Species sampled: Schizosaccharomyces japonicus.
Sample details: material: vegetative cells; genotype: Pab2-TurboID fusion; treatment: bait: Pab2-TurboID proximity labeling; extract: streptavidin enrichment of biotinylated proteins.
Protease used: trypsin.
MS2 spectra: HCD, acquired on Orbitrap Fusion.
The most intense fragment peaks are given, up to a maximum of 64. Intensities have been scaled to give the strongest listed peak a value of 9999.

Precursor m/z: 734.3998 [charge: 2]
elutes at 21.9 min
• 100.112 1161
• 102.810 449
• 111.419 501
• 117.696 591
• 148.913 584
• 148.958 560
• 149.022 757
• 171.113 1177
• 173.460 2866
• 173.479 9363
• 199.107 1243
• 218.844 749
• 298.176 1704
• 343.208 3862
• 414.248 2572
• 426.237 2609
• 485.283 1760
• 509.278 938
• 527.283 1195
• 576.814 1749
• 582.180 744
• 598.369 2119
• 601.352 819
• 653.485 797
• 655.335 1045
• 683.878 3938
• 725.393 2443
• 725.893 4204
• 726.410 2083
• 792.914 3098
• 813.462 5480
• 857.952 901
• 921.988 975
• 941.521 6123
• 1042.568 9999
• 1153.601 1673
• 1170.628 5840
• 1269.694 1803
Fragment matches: 343.208 (y3), 414.248 (y4), 485.283 (y5), 598.369 (y6), 813.462 (y8), 941.521 (y9), 1042.568 (y10), 1170.628 (y11), 1269.694 (y12), 683.878 (y13^2+), 199.107 (b2), 298.176 (b3), 426.237 (b4), 527.283 (b5), 655.335 (b6), 1153.601 (y11-NH3), 576.814 (y11-H2O^2+), 509.278 (b5-H2O), 171.113 (a2), 725.393 (precursor-H2O^2+), 725.893 (precursor-NH3^2+)
Proposed peptides:
* TPVQTQSQLAAPAR	0.99
Modified residues: none
Formula: C62H106N20O21
Mass error: +0.6 ppm
Intensity explained: 70%
Bond coverage: 10 of 13
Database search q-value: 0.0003
Source protein: mRNA decapping complex catalytic subunit Dcp2 (dcp2, B6K8D2)
Residues: 279-292
Taxon: Schizosaccharomyces japonicus
Precursor neutral mass: 1466.785 Da
Order not shown by the fragments: S7-Q8, P12-R14